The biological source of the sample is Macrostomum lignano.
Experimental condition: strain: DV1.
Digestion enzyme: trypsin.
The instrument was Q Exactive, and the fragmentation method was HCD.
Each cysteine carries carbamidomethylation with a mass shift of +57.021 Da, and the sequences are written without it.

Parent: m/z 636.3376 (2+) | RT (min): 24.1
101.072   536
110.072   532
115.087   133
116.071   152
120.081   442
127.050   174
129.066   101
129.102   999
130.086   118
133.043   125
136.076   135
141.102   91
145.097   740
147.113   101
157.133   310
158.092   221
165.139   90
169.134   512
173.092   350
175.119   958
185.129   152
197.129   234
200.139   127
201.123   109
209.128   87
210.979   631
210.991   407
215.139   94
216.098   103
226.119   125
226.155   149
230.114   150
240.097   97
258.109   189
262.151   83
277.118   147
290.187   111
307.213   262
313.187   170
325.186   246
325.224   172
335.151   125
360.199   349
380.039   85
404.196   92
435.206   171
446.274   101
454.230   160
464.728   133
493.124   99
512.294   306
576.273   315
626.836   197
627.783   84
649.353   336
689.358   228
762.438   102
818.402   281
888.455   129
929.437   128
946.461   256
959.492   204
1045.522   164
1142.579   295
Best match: ALQAANQELASR
Estimated confidence: high, 98%
Alternatives: n/a
Modifications: none
Elemental formula: C52H90N18O19
Calculated mass: 1270.6630 Da
Error: -1.8 ppm
Order not shown by the fragments: A1-L2, A5-E8, L9-A10
Identified fragments:
y1 175.119
imm Q 101.072
a2 157.133
y1-17 158.092
y9 959.492
b3 313.187
b2 185.129
y8 888.455
y4 446.274
y2 262.151